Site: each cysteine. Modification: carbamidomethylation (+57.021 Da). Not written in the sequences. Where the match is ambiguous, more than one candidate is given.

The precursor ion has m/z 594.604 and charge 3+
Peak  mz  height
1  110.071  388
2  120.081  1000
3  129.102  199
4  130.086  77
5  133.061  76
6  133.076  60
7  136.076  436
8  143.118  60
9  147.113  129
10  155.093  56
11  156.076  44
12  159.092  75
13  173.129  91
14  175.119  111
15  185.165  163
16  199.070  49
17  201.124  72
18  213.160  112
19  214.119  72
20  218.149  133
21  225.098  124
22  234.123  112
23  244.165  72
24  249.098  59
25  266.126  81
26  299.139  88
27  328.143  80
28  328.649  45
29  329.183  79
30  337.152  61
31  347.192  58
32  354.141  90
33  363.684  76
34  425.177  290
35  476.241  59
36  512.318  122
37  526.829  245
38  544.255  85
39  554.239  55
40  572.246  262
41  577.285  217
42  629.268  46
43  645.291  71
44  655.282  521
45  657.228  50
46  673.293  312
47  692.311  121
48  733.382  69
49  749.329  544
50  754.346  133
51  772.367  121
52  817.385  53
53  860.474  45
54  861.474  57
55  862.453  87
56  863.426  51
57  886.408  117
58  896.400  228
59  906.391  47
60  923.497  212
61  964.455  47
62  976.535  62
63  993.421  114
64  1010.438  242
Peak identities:
147.113: y1
218.149: y2
347.192: y3
476.241: y4
577.285: y5
692.311: y6
749.329: y7
896.400: y8
1010.438: y9
225.098: b2
354.141: b3
425.177: b4
572.246: b5
673.293: b6
337.152: b6²⁺
772.367: b7
886.408: b8
129.102: y1-H2O
130.086: y1-NH3
201.124: y2-NH3
329.183: y3-H2O
993.421: y9-NH3
554.239: b5-H2O
655.282: b6-H2O
328.143: b6-H2O²⁺
754.346: b7-H2O
544.255: a5
214.119: int(VN)
110.071: H immonium
120.081: F immonium
Top hit: HSEAFTVNFGDTEEAK, firm
Formula: C77H112N20O29
Calculated monoisotopic mass: 1780.7904 Da
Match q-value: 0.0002
Species: Homo sapiens
Neutral mass: 1780.790 Da
Order taken from the database: H1-S2

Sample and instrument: Sample species: Homo sapiens. Recorded for this sample: material: laser-microdissected kidney biopsy tissue (FFPE); clinical group: idiopathic nephrotic syndrome. Digestion protease: trypsin. MS instrument: Orbitrap Exploris 480 | fragmentation: HCD.